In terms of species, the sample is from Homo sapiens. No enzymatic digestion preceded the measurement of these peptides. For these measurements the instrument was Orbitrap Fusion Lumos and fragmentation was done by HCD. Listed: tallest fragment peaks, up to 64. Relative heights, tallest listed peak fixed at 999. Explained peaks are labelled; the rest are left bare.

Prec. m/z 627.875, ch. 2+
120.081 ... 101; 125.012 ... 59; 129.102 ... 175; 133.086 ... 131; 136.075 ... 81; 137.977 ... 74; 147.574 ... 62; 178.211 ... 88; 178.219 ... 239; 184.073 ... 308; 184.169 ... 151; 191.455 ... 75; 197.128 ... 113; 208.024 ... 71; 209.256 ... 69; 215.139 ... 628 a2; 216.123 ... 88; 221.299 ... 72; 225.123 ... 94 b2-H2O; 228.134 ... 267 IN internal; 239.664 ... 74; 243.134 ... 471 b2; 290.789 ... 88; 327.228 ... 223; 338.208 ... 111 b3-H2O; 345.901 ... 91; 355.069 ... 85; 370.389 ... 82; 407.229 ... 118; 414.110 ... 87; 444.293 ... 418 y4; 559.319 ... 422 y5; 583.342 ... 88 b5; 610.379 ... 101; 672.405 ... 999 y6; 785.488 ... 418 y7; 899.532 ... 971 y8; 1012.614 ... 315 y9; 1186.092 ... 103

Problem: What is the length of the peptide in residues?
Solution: Length: 11 residues.

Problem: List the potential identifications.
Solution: ELINIIDGVLR [0.99]

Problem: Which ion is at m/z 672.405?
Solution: m/z 672.405 corresponds to y6, i.e. the last 6 residues (IDGVLR), charge 1+.

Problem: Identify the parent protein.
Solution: Multiple coagulation factor deficiency protein 2 (MCFD2, Q8NI22), residues 116 to 126.

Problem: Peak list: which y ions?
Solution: y4, y5, y6, y7, y8 and y9.